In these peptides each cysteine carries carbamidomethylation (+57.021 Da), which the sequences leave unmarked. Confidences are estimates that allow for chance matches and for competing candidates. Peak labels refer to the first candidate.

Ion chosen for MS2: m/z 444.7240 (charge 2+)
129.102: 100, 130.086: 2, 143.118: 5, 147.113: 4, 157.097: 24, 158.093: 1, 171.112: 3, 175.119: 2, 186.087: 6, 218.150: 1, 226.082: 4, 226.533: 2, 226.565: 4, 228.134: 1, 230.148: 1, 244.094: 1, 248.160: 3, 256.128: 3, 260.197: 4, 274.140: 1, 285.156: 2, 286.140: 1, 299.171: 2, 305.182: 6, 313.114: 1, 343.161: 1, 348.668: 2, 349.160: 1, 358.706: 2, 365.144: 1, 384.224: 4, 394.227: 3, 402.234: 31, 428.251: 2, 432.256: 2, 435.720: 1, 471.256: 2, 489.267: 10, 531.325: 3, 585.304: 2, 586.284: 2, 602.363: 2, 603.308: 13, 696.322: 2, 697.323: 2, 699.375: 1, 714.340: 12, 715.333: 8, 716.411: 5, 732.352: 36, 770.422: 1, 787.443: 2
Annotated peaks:
mz,ion
147.113,y(1) +K
248.160,y(2) +T
305.182,y(3) +G
402.234,y(4) +P
489.267,y(5) +S
603.308,y(6) +N
732.352,y(7) +E
157.097,b(2) +GV
286.140,b(3) +E
130.086,y(1)-NH3
230.148,y(2)-H2O
384.224,y(4)-H2O
471.256,y(5)-H2O
585.304,y(6)-H2O
586.284,y(6)-NH3
714.340,y(7)-H2O
129.102,a(2)
435.720,parent-H2O^2
226.082,internal-EN-H2O
244.094,internal-EN
256.128,internal-PGT
343.161,internal-VEN
Likeliest peptide: GVENSPGTK [0.99]
PTMs: none
Chemical formula: C36H61N11O15
Precursor mass error: -1.6 ppm
Matched intensity: 78%
Backbone bonds with an ion: 7 of 8
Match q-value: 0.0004
Organism: Fervidobacterium pennivorans
Probably co-isolated: VANAVKER/2 at m/z 443.76, with b(2) 171.112, y(1) 175.119, b(3) 285.156, y(3) 432.256, y(4) 531.325, y(5) 602.363, y(7) 787.443

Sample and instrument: Sample from Fervidobacterium pennivorans DSM 9078. Sample conditions: strain: DSM 9078; genome: CP003260. Proteins were cut into peptides with trypsin. What were the spectra measured on? Orbitrap Exploris 480.